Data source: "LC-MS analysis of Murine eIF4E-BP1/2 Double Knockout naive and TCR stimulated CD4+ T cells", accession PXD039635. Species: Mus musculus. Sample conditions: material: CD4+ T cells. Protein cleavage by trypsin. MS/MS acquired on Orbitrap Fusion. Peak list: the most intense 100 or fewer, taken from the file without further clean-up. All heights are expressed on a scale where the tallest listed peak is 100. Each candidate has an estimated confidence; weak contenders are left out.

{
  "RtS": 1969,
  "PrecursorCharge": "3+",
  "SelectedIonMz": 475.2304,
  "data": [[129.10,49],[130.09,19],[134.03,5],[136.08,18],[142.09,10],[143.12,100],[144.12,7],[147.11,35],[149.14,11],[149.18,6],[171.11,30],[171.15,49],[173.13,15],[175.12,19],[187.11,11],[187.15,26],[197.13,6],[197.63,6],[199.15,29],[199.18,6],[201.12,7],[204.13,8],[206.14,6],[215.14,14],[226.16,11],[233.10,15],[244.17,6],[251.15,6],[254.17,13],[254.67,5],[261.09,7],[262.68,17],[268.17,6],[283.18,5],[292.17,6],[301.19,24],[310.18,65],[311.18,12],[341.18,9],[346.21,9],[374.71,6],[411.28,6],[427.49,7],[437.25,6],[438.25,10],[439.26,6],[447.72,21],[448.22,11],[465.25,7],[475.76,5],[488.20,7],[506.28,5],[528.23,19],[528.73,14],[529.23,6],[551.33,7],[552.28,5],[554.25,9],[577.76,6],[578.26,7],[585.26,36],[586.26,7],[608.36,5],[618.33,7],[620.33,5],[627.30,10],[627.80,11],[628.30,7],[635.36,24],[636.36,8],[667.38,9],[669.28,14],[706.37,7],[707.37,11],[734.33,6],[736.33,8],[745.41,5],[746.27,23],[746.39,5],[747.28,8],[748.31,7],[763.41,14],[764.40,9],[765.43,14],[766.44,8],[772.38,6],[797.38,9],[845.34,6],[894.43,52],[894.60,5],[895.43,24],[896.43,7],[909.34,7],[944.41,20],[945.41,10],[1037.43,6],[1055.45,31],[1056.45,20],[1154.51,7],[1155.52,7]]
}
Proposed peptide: AVVVC(+58.01)PKDEDYK, probability 0.99
Mods: carboxymethylation on C5
Molecular formula: C62H98N14O22S
Theoretical neutral mass: 1422.6701 Da
Bonds covered: 9 of 11
Protein's organism: Mus musculus
Measured neutral mass: 1422.669 Da
Assigned peaks:
* 129.10 = y1-18
* 130.09 = y1-17
* 136.08 = immonium Y
* 143.12 = a2
* 144.12 = a2 isotope
* 147.11 = y1
* 171.11 = b2
* 292.17 = y2-18
* 310.18 = y2
* 311.18 = y2 isotope
* 341.18 = PKD internal
* 447.72 = y7^2
* 448.22 = y7^2 isotope
* 488.20 = KDED internal
* 528.23 = y8^2
* 528.73 = y8^2 isotope
* 529.23 = y8^2 2nd isotope
* 554.25 = y4
* 577.76 = y9^2
* 585.26 = PKDED internal
* 586.26 = PKDED internal isotope
* 627.30 = y10^2
* 627.80 = y10^2 isotope
* 628.30 = y10^2 2nd isotope
* 669.28 = y5
* 797.38 = y6
* 894.43 = y7
* 895.43 = y7 isotope
* 896.43 = y7 2nd isotope
* 1037.43 = y8-18
* 1055.45 = y8
* 1056.45 = y8 isotope
* 1154.51 = y9
* 1155.52 = y9 isotope